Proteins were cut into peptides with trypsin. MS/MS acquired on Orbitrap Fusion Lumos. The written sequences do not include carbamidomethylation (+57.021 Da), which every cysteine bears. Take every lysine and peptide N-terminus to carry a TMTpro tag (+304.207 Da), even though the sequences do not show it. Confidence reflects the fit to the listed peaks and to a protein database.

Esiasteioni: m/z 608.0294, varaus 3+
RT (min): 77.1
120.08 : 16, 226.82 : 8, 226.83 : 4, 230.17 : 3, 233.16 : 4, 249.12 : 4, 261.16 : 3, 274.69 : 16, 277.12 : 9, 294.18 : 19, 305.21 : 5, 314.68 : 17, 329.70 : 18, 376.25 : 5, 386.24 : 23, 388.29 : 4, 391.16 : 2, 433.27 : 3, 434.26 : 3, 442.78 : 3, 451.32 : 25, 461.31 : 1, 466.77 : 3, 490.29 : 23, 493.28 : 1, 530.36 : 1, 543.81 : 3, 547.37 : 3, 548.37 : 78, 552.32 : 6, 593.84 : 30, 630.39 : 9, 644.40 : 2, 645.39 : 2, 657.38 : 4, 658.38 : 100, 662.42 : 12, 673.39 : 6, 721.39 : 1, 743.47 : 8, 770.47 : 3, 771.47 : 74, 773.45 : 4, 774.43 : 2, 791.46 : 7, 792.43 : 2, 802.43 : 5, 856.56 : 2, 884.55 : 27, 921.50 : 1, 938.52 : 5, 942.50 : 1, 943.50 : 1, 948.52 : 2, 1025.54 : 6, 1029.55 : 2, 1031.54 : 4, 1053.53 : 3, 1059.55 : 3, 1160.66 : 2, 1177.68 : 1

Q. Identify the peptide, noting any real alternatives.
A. {"AGGPALLFENPK": 0.99}

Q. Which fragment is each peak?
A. 451.32 -> y_1, 548.37 -> y_2, 274.69 -> y_2 2+, 662.42 -> y_3, 791.46 -> y_4, 938.52 -> y_5, 376.25 -> b_1, 433.27 -> b_2, 490.29 -> b_3, 658.38 -> b_5, 771.47 -> b_6, 884.55 -> b_7, 1160.66 -> b_9, 530.36 -> y_2-H2O, 644.40 -> y_3-H2O, 645.39 -> y_3-NH3, 773.45 -> y_4-H2O, 774.43 -> y_4-NH3, 921.50 -> y_5-NH3, 630.39 -> a_5, 743.47 -> a_6, 856.56 -> a_7, 233.16 -> internal LF-CO, 249.12 -> internal FE-CO, 261.16 -> internal LF, 277.12 -> internal FE, 391.16 -> internal FEN, 120.08 -> immonium F, 305.21 -> tag ion

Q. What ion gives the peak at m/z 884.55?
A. The peak at m/z 884.55 is the ion b_7, which here means the first 7 residues (AGGPALL), charge 1+.

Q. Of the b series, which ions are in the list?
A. b1, b2, b3, b5, b6, b7 and b9.